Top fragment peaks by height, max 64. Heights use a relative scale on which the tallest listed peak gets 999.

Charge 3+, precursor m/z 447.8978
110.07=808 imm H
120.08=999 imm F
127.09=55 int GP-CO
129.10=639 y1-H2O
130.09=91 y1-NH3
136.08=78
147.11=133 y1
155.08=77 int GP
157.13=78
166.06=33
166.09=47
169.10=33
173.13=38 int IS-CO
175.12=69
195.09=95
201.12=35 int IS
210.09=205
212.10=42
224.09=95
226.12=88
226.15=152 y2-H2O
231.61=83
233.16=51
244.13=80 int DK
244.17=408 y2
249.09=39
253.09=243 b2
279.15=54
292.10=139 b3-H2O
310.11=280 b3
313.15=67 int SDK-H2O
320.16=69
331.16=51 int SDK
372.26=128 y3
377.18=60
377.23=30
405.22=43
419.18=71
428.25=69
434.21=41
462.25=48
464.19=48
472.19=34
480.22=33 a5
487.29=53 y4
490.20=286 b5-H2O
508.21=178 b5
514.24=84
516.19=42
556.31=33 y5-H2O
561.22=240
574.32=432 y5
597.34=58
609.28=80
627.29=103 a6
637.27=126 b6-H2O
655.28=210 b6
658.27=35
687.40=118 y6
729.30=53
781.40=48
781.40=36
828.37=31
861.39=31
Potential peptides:
* HDGPTFISDKPK | almost certain
Modifications: none; Formula: C60H92N16O19; Precursor error: -0.7 ppm; Explained intensity: 72%; Cleavages seen: 9 of 11; Protein: Intermembrane lipid transfer protein VPS13B isoform X1 (LOC118268317, A0A9R0F2I5); Protein positions: 1031-1042; Order not fixed by the main ion series: H1-D2, P4-T5

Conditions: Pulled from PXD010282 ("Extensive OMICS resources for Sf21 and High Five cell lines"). Species in the dataset: Spodoptera frugiperda and Trichoplusia ni. Cell pellets lysed by sonication in RapiGest, reduced/alkylated, TCA precipitated, LysC/trypsin digested, HLB desalted, offline high-pH RP fractionation into 10 pooled fractions; nanoLC-MS/MS DDA HCD on Orbitrap Fusion Lumos. Sample conditions: strain: Sf21; material: cells; extract: tryptic peptides, high pH reversed-phase prefractionated; method: MaxQuant Andromeda peak list, HCD FTMS. Proteolysis: trypsin. Peaks come from MaxQuant's processed lists, in which most multiply charged fragments are given as 1+.